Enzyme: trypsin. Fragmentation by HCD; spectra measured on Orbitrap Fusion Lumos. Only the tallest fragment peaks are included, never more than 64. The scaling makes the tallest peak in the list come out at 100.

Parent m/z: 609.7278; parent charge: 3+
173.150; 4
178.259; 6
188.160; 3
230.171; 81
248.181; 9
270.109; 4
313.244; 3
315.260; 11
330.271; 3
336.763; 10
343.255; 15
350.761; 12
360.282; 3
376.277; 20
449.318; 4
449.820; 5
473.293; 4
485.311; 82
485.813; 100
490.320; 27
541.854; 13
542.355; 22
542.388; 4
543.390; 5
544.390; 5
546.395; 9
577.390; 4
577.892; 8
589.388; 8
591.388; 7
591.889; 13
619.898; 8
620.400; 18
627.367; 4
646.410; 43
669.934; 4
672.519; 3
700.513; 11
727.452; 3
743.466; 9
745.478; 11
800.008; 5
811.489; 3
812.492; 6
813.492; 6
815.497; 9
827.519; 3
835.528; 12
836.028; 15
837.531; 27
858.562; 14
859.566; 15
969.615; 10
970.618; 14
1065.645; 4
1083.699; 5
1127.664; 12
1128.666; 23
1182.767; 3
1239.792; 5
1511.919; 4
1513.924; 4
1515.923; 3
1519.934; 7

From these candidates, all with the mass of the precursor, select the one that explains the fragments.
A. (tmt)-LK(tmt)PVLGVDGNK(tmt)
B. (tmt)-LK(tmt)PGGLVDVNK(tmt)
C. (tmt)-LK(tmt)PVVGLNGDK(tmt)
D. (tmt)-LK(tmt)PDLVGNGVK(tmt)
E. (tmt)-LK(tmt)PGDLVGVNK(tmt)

Option: E; peptide: (tmt)-LK(tmt)PGDLVGVNK(tmt).

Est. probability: 99%
Matched peaks: [(485.813, "b5(2+) M+1"), (485.311, "b5(2+)"), (230.171, "intact tag"), (646.410, "y4"), (490.320, "y2"), (376.277, "y1"), (343.255, "b1"), (858.562, "y6"), (541.854, "b6(2+)"), (350.761, "b2(2+)"), (1127.664, "y9"), (315.260, "a1"), (745.478, "y5"), (700.513, "b2"), (969.615, "b5"), (619.898, "b8(2+)"), (589.388, "y3"), (591.388, "b7(2+)"), (270.109, "internal PGD"), (627.367, "internal K(tmt)PGD"), (473.293, "y2-NH3"), (672.519, "a2")]